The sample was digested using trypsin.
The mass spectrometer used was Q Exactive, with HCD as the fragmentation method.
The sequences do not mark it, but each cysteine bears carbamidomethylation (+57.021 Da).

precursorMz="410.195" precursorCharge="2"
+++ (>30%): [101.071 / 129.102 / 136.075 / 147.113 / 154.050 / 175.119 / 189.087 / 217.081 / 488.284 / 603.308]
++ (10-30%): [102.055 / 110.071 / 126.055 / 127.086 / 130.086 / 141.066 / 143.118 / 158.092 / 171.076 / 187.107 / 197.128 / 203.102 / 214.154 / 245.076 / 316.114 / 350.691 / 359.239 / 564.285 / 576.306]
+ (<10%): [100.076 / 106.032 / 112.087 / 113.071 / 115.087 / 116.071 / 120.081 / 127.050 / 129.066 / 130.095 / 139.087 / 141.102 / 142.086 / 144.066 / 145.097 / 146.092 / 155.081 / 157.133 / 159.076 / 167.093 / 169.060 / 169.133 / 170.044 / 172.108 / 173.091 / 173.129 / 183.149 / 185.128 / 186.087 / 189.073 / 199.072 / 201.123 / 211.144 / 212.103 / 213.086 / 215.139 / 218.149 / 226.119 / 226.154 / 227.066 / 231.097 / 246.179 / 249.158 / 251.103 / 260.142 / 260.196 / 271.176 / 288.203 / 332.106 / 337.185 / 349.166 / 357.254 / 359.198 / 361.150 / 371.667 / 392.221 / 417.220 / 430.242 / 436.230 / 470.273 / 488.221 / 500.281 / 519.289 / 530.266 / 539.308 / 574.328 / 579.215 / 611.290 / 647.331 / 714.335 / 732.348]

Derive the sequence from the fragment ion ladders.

The precursor sits at m/z 410.195 with charge 2+, so the neutral mass is 818.375 Da.

Starting from water plus a proton (19.018), the y series reads from the C-terminus:
y1 175.119: +156.101 = R
y2 288.203: +113.084 = L/I
y3 359.239: +71.036 = A
y4 488.284: +129.045 = E
y5 603.308: +115.024 = D
y6 732.348: +129.040 = E
Last y ion to whole peptide (MH+): 87.03 = S

Reading the b ions from the N-terminus, with a proton (1.007) as the start:
b2 217.081: +216.074 = a gap that may be D + T, or E + S (this step gives no order)
b3 332.106: +115.025 = D

The matched peptide reads SEDEAIR and has a calculated mass of 818.377 Da. Telling L from I takes more than these masses.

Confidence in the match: 99%
Ion assignments: 603.308 [y5], 189.087 [a2], 175.119 [y1], 488.284 [y4], 217.081 [b2], 102.055 [Imm-E], 359.239 [y3], 158.092 [y1-NH3], 316.114 [DEA internal], 470.273 [y4-H2O], 288.203 [y2], 732.348 [y6], 714.335 [y6-H2O], 112.087 [Imm-R-NH3], 271.176 [y2-NH3], 332.106 [b3], 199.072 [b2-H2O]